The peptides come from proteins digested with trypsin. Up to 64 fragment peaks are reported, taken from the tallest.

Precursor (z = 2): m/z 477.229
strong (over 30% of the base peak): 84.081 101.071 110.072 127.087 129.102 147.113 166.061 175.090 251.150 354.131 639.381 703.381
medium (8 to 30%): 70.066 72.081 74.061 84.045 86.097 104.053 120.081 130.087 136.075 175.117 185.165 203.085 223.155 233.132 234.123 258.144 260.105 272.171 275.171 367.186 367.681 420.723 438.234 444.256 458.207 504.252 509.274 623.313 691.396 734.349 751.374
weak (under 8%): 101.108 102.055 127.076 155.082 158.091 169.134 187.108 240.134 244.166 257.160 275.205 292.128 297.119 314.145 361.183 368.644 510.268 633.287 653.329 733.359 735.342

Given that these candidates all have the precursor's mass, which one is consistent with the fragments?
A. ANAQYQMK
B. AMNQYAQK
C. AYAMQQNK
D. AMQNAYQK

AMQNAYQK, option D. Per candidate, the matched b and y ions number 1 for A, 5 for B, 1 for C and 7 for D.

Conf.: high
Fragment assignments:
* 84.045 = imm(Q-17)
* 84.081 = imm(K-17)
* 101.071 = imm(Q)
* 101.108 = imm(K)
* 104.053 = imm(M)
* 129.102 = y1-18
* 130.087 = y1-17
* 136.075 = imm(Y)
* 147.113 = y1
* 175.090 = a2
* 203.085 = b2
* 257.160 = y2-18
* 258.144 = y2-17
* 275.171 = y2
* 314.145 = int(QNA)
* 367.681 = y6-17^2
* 438.234 = y3
* 509.274 = y4
* 623.313 = y5
* 734.349 = y6-17
* 751.374 = y6